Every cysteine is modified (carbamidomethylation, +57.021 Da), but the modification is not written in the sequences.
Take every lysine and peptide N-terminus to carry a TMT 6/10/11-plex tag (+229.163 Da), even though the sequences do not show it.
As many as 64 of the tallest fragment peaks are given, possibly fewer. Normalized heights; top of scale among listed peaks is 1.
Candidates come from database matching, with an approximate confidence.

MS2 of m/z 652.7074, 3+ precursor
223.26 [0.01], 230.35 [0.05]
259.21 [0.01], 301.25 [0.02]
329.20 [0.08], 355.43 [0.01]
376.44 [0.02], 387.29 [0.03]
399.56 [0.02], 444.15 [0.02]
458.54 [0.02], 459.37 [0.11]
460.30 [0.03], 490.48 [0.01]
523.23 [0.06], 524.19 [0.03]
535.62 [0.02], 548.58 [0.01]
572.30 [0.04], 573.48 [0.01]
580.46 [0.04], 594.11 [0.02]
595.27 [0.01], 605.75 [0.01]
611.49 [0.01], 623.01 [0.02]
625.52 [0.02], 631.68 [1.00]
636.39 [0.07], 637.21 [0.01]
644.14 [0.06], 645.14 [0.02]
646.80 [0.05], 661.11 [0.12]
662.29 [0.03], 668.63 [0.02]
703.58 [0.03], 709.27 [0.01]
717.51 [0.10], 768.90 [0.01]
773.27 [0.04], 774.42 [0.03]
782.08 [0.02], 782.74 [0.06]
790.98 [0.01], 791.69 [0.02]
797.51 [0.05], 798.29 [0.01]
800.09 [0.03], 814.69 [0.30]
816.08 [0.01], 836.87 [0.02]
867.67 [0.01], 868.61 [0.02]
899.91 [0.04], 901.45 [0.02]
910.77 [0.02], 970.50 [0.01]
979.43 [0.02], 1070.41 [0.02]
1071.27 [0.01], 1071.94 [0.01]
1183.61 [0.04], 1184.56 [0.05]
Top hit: VPLEELCLHIM(+15.99)K
Confidence in the match: firm, 99%
Chemical formula: C82[13C]8H152N18[15N]2O23S2
Monoisotopic mass: 1955.0990 Da
Precursor mass error: +0.7 ppm
Observed mass: 1955.100 Da
Order taken from the database: P2-E5, L6-L8, M11-K12
Peak identities: 814.69: y11 2+, 661.11: b9 2+, 717.51: b10 2+, 329.20: b1, 636.39: y3, 523.23: y2, 646.80: parent-H2O 3+, 797.51: b5, 1183.61: b8, 580.46: y7 2+, 773.27: y4, 524.19: y2 isotope, 782.08: b11-H2O 2+, 637.21: y3 isotope

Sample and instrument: The study covers Homo sapiens and Mus musculus. Sample details: material: sorted blood reticulocytes; method: TMT multiplexed, SPS-MS3 with FAIMS; fraction: BPRP fraction 12. Proteins were proteolysed with trypsin. These are CID spectra. Fragment m/z values are accurate only to about 0.5.